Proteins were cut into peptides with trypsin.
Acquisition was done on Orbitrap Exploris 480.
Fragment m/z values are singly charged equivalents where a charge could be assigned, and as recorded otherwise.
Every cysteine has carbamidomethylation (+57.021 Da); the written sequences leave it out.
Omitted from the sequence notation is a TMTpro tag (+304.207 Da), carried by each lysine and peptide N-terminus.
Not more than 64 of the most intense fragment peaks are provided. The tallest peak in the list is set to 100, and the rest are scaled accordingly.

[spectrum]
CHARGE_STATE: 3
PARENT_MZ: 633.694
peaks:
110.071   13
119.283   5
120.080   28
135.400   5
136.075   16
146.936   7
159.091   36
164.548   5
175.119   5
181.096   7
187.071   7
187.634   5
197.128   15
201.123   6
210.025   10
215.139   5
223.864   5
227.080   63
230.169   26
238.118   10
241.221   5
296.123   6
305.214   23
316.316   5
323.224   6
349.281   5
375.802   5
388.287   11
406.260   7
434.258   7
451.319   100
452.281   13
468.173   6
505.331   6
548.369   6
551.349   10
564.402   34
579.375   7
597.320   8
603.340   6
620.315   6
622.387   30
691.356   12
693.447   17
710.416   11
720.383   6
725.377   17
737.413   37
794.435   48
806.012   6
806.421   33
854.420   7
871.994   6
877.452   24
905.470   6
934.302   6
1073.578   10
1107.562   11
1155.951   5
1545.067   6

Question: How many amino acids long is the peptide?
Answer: Peptide length = 12 residues.

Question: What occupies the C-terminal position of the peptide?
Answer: Lysine (K).

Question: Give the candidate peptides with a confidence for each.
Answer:
#1 FVADGPTDVELK | 0.99

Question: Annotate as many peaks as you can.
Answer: 451.319 [y1]; 564.402 [y2]; 693.447 [y3]; 452.281 [b1]; 551.349 [b2]; 622.387 [b3]; 737.413 [b4]; 794.435 [b5]; 1107.562 [b8]; 120.080 [immonium F]; 305.214 [cleaved tag]

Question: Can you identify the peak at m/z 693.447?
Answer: m/z 693.447 is due to y3, that is, the last 3 residues (ELK), charge 1+.

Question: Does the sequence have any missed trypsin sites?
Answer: None were missed.